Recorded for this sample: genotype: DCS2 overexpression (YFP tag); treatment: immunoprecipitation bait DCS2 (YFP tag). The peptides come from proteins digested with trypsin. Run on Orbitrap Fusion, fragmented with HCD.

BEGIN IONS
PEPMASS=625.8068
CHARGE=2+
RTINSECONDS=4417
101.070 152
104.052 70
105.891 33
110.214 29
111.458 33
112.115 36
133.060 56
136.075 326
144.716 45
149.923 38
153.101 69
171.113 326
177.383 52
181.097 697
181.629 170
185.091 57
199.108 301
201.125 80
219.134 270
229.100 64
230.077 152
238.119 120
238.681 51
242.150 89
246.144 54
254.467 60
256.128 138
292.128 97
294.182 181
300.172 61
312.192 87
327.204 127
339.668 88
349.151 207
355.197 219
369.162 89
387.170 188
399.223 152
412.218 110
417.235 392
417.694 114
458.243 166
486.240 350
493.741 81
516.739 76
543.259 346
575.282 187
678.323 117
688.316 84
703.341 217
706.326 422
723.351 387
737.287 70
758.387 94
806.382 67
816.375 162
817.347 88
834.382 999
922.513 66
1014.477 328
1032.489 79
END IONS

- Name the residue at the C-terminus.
  Serine, i.e. S.

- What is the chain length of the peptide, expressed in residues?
  Residue count: 12.

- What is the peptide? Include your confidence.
  MPSAVGYQPTLS - 0.98

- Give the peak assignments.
  834.382	b8
181.097	int. PT-H2O
706.326	b7
417.235	y4
486.240	b5
543.259	b6
1014.477	b10-H2O
136.075	immonium Y
171.113	int. AV
199.108	int. PT
219.134	y2
355.197	int. PSAV
349.151	int. GYQ
387.170	b4
575.282	int. PSAVGY
294.182	int. PTL-H2O
458.243	a5
816.375	b8-H2O
101.070	immonium Q
399.223	y4-H2O
256.128	int. PSA
238.119	int. PSA-H2O
412.218	int. PSAVG
292.128	int. YQ
369.162	b4-H2O
312.192	int. PTL
688.316	b7-H2O
201.125	y2-H2O
1032.489	b10
104.052	immonium M
229.100	b2
185.091	int. PS

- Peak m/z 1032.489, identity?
  The ion at m/z 1032.489 is b10, corresponding to the first 10 residues (MPSAVGYQPT), charge 1+.

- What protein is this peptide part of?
  ATP synthase subunit beta, chloroplastic (atpB, P19366), residues 292 to 303.

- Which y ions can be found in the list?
  y2 and y4.